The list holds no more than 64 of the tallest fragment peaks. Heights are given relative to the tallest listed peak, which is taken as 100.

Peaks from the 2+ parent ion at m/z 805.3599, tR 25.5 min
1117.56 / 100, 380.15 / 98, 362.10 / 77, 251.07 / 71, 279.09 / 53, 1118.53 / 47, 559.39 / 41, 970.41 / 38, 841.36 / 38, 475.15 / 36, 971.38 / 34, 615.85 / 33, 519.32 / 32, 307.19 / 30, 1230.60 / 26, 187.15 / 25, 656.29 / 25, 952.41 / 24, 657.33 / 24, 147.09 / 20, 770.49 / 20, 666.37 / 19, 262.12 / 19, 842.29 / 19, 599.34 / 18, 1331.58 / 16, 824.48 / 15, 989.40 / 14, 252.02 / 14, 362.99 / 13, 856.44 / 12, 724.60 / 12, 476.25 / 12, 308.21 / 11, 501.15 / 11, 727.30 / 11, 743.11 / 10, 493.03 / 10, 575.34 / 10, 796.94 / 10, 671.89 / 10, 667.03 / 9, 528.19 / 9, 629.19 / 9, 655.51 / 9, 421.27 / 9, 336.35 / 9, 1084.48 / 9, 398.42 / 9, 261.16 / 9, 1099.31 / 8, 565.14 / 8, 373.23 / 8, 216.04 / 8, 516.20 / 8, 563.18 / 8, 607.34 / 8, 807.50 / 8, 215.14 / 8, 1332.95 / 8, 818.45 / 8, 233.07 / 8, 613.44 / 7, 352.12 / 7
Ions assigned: 147.09 [y1]; 251.07 [a2]; 261.16 [b2-H2O]; 262.12 [y2]; 279.09 [b2]; 352.12 [a3]; 362.10 [b3-H2O]; 362.99 [b3-H2O+i]; 373.23 [y3-H2O]; 380.15 [b3]; 421.27 [y7²⁺]; 475.15 [b4-H2O]; 476.25 [b4-H2O+i]; 501.15 [y4-H2O]; 519.32 [y4]; 559.39 [y9²⁺]; 615.85 [y10²⁺]; 656.29 [y5]; 841.36 [y7]; 842.29 [y7+i]; 952.41 [y8-H2O]; 970.41 [y8]; 1117.56 [y9]; 1118.53 [y9+i]; 1230.60 [y10]; 1331.58 [y11]
ID: DYTIFEANHQEDK (near certain, 99%)
Elemental formula: C70H100N18O26
Share of listed intensity explained: 65%
Bond coverage: 9 of 12
Observed mass: 1608.705 Da
Order not fixed by the main ion series: D1-Y2, A7-N8, Q10-E11

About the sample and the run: Sample conditions: organism: Ruminiclostridium cellulolyticum + Desulfovibrio vulgaris + Methanospirillum hungatei + Methanosaeta concilii; strain: H10 + Hildenborough + JF-1 + GP6; material: cells (quad-culture cell pellet); medium: modified VM medium with 10 g/L cellulose. Protease: trypsin. The peptide ions were fragmented by HCD; the mass spectrometer was LTQ Orbitrap Elite. Fragment masses are of low resolution, good to about 0.5 m/z.